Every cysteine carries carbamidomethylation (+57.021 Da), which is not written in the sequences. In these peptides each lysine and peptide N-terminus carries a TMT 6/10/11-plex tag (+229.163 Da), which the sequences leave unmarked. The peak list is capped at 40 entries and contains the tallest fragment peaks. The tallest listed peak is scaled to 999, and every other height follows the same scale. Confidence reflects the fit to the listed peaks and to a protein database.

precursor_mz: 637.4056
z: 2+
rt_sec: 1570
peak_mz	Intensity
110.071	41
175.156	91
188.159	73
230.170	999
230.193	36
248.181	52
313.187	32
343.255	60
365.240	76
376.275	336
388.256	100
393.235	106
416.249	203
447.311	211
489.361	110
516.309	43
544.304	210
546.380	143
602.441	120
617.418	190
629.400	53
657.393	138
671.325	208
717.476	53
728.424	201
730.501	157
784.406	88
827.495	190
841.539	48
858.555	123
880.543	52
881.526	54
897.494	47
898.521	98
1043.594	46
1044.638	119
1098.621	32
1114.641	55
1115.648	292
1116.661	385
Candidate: WQLAVAK (confidence 99%)
Modifications: only the fixed ones
Formula: C55[13C]8H102N12[15N]2O13
Error: +0.5 ppm
Intensity explained: 61%
Cleavages seen: 6 of 6
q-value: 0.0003
Species: Gallus gallus
Neutral mass: 1272.797 Da
Residues whose order the peaks leave open: none
Peak annotations:
ion	m/z
cleaved tag	230.170
int QLA	313.187
y1	376.275
a1	388.256
b1	416.249
y2	447.311
a2	516.309
b2	544.304
y3	546.380
y4	617.418
a3	629.400
b3	657.393
b4	728.424
y5	730.501
b5	827.495
y6-NH3	841.539
y6	858.555
b6	898.521

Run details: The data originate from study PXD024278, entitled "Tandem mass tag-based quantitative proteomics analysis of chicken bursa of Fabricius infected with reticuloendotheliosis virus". Sample source (organism): Gallus gallus. The study examines how reticuloendotheliosis virus infection changes the proteome of the chicken bursa of Fabricius over time. Uninfected control chickens were compared with chickens 7, 14, 21 and 28 days after intraperitoneal infection, three chickens per group, using TMT labelling with all groups pooled in each multiplexed set. The sample: strain: specific-pathogen-free chicken; material: bursa of Fabricius; fraction: 5. Proteins were cut into peptides with trypsin. Spectra were recorded on Q Exactive Plus using HCD fragmentation.